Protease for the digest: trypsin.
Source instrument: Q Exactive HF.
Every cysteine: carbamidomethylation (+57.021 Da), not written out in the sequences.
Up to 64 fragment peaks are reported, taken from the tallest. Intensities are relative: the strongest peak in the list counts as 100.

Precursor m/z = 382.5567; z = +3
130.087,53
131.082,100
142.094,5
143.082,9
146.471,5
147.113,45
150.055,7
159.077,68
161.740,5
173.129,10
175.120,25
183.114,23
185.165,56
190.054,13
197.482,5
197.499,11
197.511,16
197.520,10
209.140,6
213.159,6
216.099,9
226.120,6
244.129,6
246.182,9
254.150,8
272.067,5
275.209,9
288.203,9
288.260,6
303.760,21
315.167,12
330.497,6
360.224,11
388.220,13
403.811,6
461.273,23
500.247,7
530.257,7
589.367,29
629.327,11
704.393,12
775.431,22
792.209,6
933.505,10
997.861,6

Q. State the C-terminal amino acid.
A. Residue: lysine (K).

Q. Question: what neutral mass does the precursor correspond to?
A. 1144.648 Da [(m/z − 1.00728) × 3].

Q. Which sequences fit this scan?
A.
* VLSAADKTNVK (confidence 99%)

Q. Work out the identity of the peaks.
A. 185.17 a2 | 130.09 y1-NH3 | 147.11 y1 | 589.37 y5 | 461.27 y4 | 775.43 y7 | 388.22 y7 2+ | 704.39 y6 | 315.17 internal-ADK | 360.22 y3 | 933.51 y9 | 246.18 y2 | 213.16 b2